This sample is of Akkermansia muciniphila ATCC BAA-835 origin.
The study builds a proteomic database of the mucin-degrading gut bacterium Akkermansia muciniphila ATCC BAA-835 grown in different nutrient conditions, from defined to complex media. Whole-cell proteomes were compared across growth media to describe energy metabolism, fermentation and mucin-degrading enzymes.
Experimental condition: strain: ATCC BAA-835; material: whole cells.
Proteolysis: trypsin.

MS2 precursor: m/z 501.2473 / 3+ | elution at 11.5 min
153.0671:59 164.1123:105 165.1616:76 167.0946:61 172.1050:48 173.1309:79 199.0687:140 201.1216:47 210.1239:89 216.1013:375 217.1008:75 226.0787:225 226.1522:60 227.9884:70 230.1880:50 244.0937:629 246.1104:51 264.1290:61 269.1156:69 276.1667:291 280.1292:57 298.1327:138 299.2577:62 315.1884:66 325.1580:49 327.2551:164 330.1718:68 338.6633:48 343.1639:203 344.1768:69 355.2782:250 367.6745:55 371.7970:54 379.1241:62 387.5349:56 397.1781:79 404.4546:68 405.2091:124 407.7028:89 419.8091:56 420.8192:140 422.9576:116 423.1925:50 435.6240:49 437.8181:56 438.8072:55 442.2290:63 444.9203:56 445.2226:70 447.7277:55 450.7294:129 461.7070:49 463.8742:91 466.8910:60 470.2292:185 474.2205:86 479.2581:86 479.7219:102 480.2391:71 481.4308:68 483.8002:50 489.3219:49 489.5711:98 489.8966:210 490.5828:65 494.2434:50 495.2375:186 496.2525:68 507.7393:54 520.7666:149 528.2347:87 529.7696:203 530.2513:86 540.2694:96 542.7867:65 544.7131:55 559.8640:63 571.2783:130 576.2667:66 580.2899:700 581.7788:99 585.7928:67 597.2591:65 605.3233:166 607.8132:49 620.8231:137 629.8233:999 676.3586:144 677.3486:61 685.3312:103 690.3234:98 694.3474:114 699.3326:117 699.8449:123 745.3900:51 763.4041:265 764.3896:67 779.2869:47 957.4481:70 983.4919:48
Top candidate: NEVTTGHSASIETR (99%)
PTMs: none | Formula: C60H100N20O25 | Intensity explained: 51% | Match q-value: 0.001 | Species: Akkermansia muciniphila | Order not shown by the fragments: T5-G6, S10-I11, T13-R14
Annotation: 201.1216: VT internal, 216.1013: a2, 226.0787: b2-H2O, 244.0937: b2, 246.1104: SAS internal, 276.1667: y2, 330.1718: y6-NH3²⁺, 343.1639: b3, 405.2091: y3, 450.7294: y8²⁺, 470.2292: y9-H2O²⁺, 495.2375: precursor-H2O³⁺, 520.7666: y10-H2O²⁺, 528.2347: b5-NH3, 529.7696: y10²⁺, 540.2694: b11-H2O²⁺, 571.2783: y11-H2O²⁺, 580.2899: y11²⁺, 605.3233: y5, 620.8231: y12-H2O²⁺, 629.8233: y12²⁺, 676.3586: y6, 685.3312: y13-H2O²⁺, 694.3474: y13²⁺, 745.3900: y7-H2O, 763.4041: y7